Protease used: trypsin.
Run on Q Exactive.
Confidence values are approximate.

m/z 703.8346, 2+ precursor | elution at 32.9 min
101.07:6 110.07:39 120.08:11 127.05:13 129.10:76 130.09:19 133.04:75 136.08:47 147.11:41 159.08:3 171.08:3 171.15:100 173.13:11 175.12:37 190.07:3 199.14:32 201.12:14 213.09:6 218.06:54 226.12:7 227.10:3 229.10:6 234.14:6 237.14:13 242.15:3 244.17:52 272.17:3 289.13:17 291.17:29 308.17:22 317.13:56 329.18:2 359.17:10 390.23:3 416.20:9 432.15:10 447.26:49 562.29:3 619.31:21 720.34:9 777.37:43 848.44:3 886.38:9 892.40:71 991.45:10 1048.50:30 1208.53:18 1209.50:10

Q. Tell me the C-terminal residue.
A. Lysine, K.

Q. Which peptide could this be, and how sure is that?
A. VVC(+57.02)GVDGTGDGVGSK
Match confidence: near certain
Lower-ranked matches: none found

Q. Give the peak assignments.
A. 147.11 y1 | 234.14 y2 | 291.17 y3 | 390.23 y4 | 447.26 y5 | 562.29 y6 | 619.31 y7 | 720.34 y8 | 777.37 y9 | 892.40 y10 | 1048.50 y12 | 1208.53 y13 | 199.14 b2 | 359.17 b3 | 416.20 b4 | 129.10 y1-H2O | 130.09 y1-NH3 | 171.15 a2 | 159.08 GT internal | 190.07 C(+57.02)G-CO internal | 218.06 C(+57.02)G internal | 317.13 VC(+57.02)G internal | 432.15 C(+57.02)GVD internal | 133.04 Imm-C(cam)

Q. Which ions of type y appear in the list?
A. y1, y2, y3, y4, y5, y6, y7, y8, y9, y10, y12 and y13.

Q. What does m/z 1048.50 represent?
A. Ion: y12. m/z: 1048.50. Corresponds to the last 12 residues (GVDGTGDGVGSK), charge 1+.